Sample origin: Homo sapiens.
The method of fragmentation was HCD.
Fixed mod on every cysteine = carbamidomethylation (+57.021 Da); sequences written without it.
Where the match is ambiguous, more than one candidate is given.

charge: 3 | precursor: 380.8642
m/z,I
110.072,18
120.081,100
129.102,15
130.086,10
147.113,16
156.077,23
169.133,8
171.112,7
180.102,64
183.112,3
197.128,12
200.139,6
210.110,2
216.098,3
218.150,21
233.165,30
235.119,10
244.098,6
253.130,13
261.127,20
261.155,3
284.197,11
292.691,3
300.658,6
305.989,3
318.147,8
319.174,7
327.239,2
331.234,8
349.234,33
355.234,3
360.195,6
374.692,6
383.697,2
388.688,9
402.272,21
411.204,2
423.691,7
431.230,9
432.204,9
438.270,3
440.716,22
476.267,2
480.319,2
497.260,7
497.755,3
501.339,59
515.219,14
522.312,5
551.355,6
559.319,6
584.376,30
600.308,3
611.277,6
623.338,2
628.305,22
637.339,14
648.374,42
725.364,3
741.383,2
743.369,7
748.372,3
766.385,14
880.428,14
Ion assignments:
110.07,imm(H)
120.08,imm(F)
156.08,y1
233.17,a2
235.12,y2-H2O
253.13,y2
261.16,b2
319.17,y5++
374.69,y6-H2O++
383.70,y6++
432.20,y7-NH3++
440.72,y7++
497.26,y8++
515.22,internal NEDR
522.31,y4
637.34,y5
748.37,y6-H2O
766.39,y6
880.43,y7
Candidate: FINEDRLPH - 99%
Theoretical neutral mass: 1139.5724 Da; Backbone bonds with an ion: 7 of 8; From protein: Replication factor C subunit 5 (RFC5, P40937); Position in protein: 47-55; Precursor neutral mass: 1139.571 Da; Residues the ladder does not order: R6-L7